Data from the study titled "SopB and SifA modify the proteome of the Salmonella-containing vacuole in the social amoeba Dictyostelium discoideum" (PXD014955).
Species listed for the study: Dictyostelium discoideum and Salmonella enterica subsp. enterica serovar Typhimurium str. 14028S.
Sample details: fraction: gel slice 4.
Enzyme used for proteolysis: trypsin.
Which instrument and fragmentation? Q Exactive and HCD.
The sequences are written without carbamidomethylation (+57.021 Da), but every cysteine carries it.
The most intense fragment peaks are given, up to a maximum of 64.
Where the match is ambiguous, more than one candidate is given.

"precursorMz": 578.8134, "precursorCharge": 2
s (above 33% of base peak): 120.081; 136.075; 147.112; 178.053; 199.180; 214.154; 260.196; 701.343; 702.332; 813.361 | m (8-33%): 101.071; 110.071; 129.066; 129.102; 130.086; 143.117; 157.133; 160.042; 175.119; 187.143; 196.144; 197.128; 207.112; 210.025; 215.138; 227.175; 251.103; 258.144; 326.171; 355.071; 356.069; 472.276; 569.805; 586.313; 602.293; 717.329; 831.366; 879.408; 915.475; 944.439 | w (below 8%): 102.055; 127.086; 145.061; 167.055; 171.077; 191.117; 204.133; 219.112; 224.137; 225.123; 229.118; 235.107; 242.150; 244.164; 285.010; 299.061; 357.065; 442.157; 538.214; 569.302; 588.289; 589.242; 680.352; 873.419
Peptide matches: {"QITIDNPDLK": "99%"}
PTMs: none
Chemical formula: C50H85N13O18
Theoretical neutral mass: 1155.6136 Da
Mass error: -1.1 ppm
Explained intensity: 29%
Cleavages seen: 6 of 9
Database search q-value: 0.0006
Protein's organism: Dictyostelium discoideum
Measured neutral mass: 1155.612 Da
Order not fixed by the main ion series: Q1-I2, T3-I4, P7-D8
Fragment matches: y1 147.112 | y2 260.196 | y4 472.276 | y5 586.313 | y6 701.343 | y8 915.475 | b2 242.150 | y1-H2O 129.102 | y1-NH3 130.086 | b2-H2O 224.137 | b2-NH3 225.123 | b3-NH3 326.171 | a1 101.071 | a2 214.154 | parent-H2O++ 569.805 | int DNPD 442.157